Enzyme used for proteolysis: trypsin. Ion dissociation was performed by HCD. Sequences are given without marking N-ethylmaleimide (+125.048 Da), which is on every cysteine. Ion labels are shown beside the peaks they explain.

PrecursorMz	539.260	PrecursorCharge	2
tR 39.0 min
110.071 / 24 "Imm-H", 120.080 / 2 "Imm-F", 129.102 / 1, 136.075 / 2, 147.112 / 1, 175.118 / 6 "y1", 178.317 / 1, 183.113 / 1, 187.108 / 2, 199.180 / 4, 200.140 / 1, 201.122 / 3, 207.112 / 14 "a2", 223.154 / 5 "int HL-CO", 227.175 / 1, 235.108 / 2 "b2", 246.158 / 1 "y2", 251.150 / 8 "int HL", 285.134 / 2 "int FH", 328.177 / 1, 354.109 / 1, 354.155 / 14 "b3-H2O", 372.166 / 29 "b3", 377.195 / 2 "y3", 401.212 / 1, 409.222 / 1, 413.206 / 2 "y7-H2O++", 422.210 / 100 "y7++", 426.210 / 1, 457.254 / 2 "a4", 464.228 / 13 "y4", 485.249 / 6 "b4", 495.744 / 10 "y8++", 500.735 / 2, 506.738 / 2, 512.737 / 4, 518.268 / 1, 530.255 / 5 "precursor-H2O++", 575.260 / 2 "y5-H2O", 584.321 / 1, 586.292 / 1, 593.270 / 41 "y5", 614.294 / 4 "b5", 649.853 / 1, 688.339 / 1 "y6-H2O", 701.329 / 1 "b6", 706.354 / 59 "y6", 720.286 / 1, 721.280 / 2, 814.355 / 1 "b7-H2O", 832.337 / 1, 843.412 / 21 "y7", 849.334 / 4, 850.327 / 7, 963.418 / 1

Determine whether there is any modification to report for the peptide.
Nope.

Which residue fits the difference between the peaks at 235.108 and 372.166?
Here the gap is 137.058, a match for histidine (H) with its residue mass of 137.059.

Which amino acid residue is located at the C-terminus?
The residue is arginine (R).

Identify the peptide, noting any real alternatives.
1) SFHLESMAR - confident, 99%

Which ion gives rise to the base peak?
m/z 422.210, ion y7++, the last 7 residues (HLESMAR), charge 2+.

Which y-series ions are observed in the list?
y1, y2, y3, y4, y5, y6, y7 and y8.

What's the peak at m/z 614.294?
Ion: b5. m/z: 614.294. Corresponds to the first 5 residues (SFHLE), charge 1+.